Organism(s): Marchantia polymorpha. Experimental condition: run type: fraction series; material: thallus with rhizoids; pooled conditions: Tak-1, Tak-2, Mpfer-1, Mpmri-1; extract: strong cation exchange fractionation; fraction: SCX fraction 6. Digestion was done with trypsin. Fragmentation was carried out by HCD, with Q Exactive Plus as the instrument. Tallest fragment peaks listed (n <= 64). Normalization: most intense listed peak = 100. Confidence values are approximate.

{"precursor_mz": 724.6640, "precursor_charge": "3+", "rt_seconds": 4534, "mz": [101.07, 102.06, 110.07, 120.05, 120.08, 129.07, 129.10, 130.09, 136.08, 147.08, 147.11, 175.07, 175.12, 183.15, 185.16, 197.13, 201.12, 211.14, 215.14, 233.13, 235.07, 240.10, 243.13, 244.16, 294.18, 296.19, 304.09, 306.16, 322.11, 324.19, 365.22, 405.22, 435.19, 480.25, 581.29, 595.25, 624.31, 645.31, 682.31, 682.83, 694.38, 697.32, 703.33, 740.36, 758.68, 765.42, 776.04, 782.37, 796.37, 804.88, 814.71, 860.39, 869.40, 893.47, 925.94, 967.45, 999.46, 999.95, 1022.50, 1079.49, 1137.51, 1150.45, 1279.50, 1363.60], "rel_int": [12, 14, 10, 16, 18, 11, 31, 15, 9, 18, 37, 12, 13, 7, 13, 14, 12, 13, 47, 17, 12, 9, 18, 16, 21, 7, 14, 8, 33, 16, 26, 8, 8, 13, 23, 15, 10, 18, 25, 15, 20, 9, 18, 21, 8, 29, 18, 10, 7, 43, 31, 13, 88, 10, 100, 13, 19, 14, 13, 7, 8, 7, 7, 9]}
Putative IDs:
* SSM(+15.99)LEEDRADEQAITDAFK (near certain)
Elemental formula: C89H142N24O37S | Theoretical neutral mass: 2170.9688 Da | Mass error: +0.6 ppm | Matched intensity: 66% | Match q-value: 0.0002 | Observed mass: 2170.970 Da
Fragment assignments:
147.11: y1
294.18: y2
365.22: y3
480.25: y4
581.29: y5
694.38: y6
765.42: y7
893.47: y8
1022.50: y9
740.36: y13^2+
804.88: y14^2+
869.40: y15^2+
925.94: y16^2+
999.46: y17^2+
175.07: b2
322.11: b3
435.19: b4
1279.50: b11
129.10: y1-H2O
130.09: y1-NH3
796.37: y14-NH3^2+
860.39: y15-H2O^2+
304.09: b3-H2O
147.08: a2
703.33: precursor-CH4SO^3+
197.13: internal IT-H2O
215.14: internal IT
235.07: internal SM(+15.99)
243.13: internal LE
101.07: immonium Q
102.06: immonium E
120.08: immonium F